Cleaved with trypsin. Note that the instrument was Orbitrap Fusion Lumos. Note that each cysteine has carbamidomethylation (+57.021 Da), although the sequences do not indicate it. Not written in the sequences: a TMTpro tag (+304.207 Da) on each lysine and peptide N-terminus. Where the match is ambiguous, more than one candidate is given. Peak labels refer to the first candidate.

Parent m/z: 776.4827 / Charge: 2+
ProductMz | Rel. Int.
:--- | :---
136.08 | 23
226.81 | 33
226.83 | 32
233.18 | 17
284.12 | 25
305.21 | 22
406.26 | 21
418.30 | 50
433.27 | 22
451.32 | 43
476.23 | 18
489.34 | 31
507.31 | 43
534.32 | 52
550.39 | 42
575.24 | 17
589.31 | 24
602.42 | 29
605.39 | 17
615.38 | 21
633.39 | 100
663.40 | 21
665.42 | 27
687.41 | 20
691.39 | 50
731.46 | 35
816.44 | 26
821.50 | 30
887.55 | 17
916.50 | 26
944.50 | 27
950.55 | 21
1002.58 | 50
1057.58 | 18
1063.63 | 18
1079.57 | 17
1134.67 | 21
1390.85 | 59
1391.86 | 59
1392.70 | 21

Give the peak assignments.
y1 +K 451.32; y2 +V 550.39; y3 +D 665.42; y5 +GV 821.50; y6 +E 950.55; y7 +L 1063.63; y8 +A 1134.67; b1 +L 418.30; b2 +A 489.34; b3 +L 602.42; b4 +E 731.46; b6 +GV 887.55; b7 +D 1002.58; tag ion 305.21

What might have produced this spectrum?
- LALEGVDVK, 0.99

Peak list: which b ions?
b1, b2, b3, b4, b6 and b7.

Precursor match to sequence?
By calculation the m/z is 776.4837, which means an error of -1.3 ppm.

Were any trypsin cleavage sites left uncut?
Count: 0.